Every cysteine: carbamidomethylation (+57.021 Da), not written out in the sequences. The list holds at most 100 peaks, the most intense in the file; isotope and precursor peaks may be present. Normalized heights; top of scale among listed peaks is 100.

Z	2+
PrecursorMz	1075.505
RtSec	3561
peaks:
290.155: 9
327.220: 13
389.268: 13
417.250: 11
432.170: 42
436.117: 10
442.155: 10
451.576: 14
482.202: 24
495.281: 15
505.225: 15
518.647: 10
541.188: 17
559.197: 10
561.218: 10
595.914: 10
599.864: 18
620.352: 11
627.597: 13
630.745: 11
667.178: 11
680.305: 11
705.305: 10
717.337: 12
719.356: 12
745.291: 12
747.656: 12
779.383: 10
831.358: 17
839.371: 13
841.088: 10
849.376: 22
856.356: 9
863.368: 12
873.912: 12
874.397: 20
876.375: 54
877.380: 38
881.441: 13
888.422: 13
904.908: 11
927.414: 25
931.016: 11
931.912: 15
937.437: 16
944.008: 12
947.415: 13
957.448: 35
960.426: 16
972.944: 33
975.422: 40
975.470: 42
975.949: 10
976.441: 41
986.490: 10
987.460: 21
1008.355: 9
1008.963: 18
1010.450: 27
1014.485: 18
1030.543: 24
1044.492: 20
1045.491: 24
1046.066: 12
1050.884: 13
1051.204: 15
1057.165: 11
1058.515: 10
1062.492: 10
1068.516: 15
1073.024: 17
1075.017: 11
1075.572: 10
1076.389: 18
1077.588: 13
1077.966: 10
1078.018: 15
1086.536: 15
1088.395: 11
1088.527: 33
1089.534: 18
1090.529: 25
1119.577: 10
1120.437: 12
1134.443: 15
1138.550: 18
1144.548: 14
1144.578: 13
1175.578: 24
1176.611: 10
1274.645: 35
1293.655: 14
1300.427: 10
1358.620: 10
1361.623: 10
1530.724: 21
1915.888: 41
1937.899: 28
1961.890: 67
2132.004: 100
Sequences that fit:
1. AEGDGEGFIVIDDLVDTGGTAV: highly likely, 90%
PTMs: none; Elemental formula: C92H144N22O37; Calculated monoisotopic mass: 2149.0063 Da; Matched intensity: 21%; Bond coverage: 7 of 21; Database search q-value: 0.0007; Taxon: Escherichia coli; Specificity: one end was not made by the enzyme; Residues whose order the peaks leave open: A1-E6, G7-I9, D12-L14, D16-T20, A21-V22
Peak identities: 541.188: b6-H2O; 559.197: b6; 719.356: y8; 876.375: b9; 877.380: b9 isotope; 1044.492: y11-H2O; 1045.491: y11-H2O isotope; 1062.492: y11; 1088.527: b11; 1089.534: b11 isotope; 1175.578: y12; 1274.645: y13; 1530.724: b15; 1961.890: b20

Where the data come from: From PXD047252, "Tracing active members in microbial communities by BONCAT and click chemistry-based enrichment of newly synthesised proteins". Species listed for the study: Saccharomyces cerevisiae and Escherichia coli str. K-12 substr. W3110. Conditions of this sample: extract: newly synthesised protein eluate (amino acid-blocked streptavidin beads). Cleaved with trypsin. Measured on Bruker Daltonics timsTOF series.